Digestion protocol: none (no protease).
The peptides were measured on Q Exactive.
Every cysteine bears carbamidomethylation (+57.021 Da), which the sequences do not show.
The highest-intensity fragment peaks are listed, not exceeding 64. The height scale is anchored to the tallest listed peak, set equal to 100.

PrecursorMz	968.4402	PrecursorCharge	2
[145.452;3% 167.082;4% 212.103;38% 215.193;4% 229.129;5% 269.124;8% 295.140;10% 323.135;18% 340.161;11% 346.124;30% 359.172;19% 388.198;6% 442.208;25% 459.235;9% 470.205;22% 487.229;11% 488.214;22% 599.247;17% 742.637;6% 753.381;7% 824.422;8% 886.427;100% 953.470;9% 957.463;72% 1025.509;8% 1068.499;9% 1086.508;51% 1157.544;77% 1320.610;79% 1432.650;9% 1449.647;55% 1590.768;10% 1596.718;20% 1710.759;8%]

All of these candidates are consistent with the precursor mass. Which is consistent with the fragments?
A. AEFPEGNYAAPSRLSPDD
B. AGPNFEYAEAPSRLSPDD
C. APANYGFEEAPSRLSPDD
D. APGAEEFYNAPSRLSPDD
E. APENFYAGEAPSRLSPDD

Answer: B, AGPNFEYAEAPSRLSPDD. Matches (b and y ions) = 4 for A, 12 for B, 5 for C, 5 for D and 5 for E.

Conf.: almost certain
What each peak is:
mz,ion
346.12,y3
886.43,y8
957.46,y9
1086.51,y10
1157.54,y11
1320.61,y12
1449.65,y13
1596.72,y14
1710.76,y15
340.16,b4
487.23,b5
1590.77,b15
1068.50,y10-H2O
323.14,b4-NH3
470.21,b5-NH3
599.25,b6-NH3
459.24,a5
212.10,PN internal
269.12,GPN internal
359.17,PNF internal
488.21,PNFE internal